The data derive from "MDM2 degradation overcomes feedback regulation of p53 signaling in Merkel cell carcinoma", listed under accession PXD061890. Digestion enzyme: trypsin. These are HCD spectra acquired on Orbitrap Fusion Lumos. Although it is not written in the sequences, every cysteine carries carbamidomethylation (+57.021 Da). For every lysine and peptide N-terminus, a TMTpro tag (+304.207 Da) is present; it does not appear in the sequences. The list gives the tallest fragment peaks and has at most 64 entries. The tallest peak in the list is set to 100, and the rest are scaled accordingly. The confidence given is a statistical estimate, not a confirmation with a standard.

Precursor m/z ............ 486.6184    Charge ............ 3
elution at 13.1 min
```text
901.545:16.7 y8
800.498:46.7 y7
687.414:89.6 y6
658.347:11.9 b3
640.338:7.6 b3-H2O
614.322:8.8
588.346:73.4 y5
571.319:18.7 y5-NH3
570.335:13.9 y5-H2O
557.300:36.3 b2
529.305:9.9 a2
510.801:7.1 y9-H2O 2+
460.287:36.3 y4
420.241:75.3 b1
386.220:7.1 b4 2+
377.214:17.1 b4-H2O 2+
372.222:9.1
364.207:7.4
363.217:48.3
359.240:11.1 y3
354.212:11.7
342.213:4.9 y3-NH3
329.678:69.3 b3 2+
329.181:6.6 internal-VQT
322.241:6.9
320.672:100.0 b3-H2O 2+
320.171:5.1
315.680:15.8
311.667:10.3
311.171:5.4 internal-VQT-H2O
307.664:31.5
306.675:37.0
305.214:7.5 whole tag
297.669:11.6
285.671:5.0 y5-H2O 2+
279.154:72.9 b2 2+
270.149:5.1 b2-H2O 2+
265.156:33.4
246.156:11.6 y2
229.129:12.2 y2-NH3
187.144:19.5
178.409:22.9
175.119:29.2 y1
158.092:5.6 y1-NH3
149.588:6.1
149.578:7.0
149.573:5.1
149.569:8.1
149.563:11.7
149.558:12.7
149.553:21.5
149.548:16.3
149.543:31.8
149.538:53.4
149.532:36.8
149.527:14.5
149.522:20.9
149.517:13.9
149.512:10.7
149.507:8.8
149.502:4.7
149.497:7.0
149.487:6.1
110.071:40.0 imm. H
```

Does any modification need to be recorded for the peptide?
No, nothing to report.

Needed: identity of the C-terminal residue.
R, arginine.

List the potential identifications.
DHTLVQTIAR
Confidence: firm
Not ruled out: none in contention

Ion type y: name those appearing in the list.
y1, y2, y3, y4, y5, y6, y7 and y8.